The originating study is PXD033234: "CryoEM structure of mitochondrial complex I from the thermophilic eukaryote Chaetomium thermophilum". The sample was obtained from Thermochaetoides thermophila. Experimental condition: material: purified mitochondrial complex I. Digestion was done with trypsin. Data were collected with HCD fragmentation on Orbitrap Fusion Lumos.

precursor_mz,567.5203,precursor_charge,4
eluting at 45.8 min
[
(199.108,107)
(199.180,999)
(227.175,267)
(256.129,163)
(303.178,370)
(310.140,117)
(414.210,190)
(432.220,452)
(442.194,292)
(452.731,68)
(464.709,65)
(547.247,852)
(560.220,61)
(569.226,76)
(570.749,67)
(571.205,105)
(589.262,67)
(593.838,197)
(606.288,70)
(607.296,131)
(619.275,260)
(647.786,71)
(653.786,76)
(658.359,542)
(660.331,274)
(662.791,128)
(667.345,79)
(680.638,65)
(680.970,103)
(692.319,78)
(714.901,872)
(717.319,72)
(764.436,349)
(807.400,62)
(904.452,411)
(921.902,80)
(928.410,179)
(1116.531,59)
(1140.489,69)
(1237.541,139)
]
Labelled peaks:
303.178 y3 +GAR
432.220 y4 +E
547.247 y5 +D
660.331 y6 +I
807.400 y7 +F
904.452 y8 +P
452.731 y8(2+)
1140.489 y10 +PD[Cation:Al]
570.749 y10(2+)
1237.541 y11 +P
619.275 y11(2+)
662.791 y12(2+) +S
921.902 y17(2+)
227.175 b2 +LI
414.210 y4-18
653.786 y12-18(2+)
199.180 a2
199.108 internal PT
256.129 internal PTG
442.194 internal PTGAD
589.262 internal PTGADF
Putative peptide: LIPTGADFQSPPDPFIDEGAR + an aluminium ion in place of three protons (+23.958 Da) (site open) (prob. 90%)
Neutral mass: 2266.052 Da